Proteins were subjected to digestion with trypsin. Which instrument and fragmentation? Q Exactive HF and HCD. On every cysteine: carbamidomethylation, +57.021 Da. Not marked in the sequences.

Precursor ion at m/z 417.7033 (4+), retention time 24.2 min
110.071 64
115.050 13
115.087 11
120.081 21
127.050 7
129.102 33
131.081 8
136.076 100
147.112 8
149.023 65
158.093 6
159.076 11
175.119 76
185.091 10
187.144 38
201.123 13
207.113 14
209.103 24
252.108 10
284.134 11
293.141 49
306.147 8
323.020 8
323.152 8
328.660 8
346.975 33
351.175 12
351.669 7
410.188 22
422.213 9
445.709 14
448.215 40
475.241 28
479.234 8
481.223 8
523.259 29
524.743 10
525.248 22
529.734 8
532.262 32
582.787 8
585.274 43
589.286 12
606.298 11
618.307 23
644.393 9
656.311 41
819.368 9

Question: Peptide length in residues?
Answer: 16 amino acid residues.

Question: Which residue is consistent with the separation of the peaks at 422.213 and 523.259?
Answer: Gap 101.046: threonine (T), residue mass 101.048.

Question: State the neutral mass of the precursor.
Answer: The expression (m/z − 1.00728) × 4 evaluates to 1666.784 Da.

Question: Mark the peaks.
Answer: 110.07 is imm(H) | 131.08 is internal-SA-CO | 136.08 is imm(Y) | 158.09 is y(1)-NH3+ | 159.08 is internal-SA | 175.12 is y(1)+ | 185.09 is internal-PS | 209.10 is internal-HA | 252.11 is internal-NH | 284.13 is y(5)-H2O++ | 293.14 is y(5)++ | 306.15 is internal-AAY | 328.66 is y(6)++ | 351.18 is b(3)+ | 410.19 is y(7)++ | 422.21 is b(4)+ | 445.71 is y(8)++ | 448.22 is y(4)+ | 481.22 is y(9)++ | 523.26 is b(5)+ | 524.74 is y(10)++ | 585.27 is y(5)+ | 656.31 is y(6)+ | 819.37 is y(7)+

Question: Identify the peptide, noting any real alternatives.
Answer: VNHATPSAAYAHSADR (99%)

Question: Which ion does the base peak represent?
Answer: Ion imm(Y) is the peak at m/z 136.076: the immonium ion of tyrosine.

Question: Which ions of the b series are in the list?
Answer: b3, b4 and b5.